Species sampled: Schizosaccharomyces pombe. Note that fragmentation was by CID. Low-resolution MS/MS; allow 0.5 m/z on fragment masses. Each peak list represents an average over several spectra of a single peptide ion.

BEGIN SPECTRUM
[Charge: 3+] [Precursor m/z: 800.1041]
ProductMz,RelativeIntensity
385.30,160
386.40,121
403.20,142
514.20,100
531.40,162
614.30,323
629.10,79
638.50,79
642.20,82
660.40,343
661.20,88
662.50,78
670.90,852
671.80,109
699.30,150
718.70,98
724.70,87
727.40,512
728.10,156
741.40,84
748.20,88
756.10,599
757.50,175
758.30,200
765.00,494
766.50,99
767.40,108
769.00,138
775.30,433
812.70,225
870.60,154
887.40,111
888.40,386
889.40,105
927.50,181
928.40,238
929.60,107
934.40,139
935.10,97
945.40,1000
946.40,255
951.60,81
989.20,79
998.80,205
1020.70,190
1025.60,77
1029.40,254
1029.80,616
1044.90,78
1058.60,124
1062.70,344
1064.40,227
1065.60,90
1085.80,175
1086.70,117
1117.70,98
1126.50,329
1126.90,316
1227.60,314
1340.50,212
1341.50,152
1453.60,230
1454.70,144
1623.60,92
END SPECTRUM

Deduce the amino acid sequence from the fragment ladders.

At charge 3+, a precursor m/z of 800.1041 gives a neutral mass of 2397.290 Da.

y series, read from the C-terminus, starting from water plus a proton (19.018):
y ion 403.20: +384.18 = a gap that this step does not resolve
y ion 531.40: +128.20 = K/Q
y ion 660.40: +129.00 = E
y ion 775.30: +114.90 = D
y ion 888.40: +113.10 = L/I
y ion 945.40: +57.00 = G
y ion 1058.60: +113.20 = L/I
How far from the last y ion to MH+? 1339.70 = a gap that this step does not resolve

The b ions, taken from the N-terminus, build up from a proton (1.007):
b ion 638.50: +637.49 = a gap that this step does not resolve
b ion 766.50: +128.00 = K/Q
b ion 951.60: +185.10 = perhaps A + N, or G + K/Q (order unknown)
b ion 1064.40: +112.80 = L/I
b ion 1227.60: +163.20 = Y
b ion 1340.50: +112.90 = L/I
b ion 1453.60: +113.10 = L/I

Result: [637.49 Da](K/Q)[185.10 Da]LYLLGLDE(K/Q)[384.18 Da], incomplete where a mass is shown. Read L as L or I.

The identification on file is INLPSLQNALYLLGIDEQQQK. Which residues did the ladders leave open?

Gap 637.49 -> INLPSL (637.380)
Gap 185.10 -> NA (185.080)
Gap 384.18 -> QQK (384.212)
Calculated mass 2397.290 Da; observed 2397.290 Da.

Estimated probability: 99%
Assignments:
403.20: y_3
514.20: y_4-NH3
531.40: y_4
614.30: b_11(2+)
638.50: b_6
642.20: y_5-H2O
660.40: y_5
670.90: b_12(2+)
724.70: y_12(2+)
727.40: b_13(2+)
756.10: b_14(2+)
758.30: y_6-NH3
766.50: b_7
775.30: y_6
812.70: b_15(2+)
888.40: y_7
889.40: y_7+i
928.40: y_8-NH3 or y_16-H2O(2+)
934.40: b_17(2+) or b_9-NH3
945.40: y_8
946.40: y_8+i
951.60: b_9
998.80: b_18(2+)
1020.70: y_18-H2O(2+)
1029.80: y_18(2+)
1058.60: y_9
1062.70: b_19(2+)
1064.40: b_10
1065.60: b_10+i
1117.70: b_20-H2O(2+)
1126.50: b_20(2+)
1227.60: b_11
1340.50: b_12
1341.50: b_12+i
1453.60: b_13
1454.70: b_13+i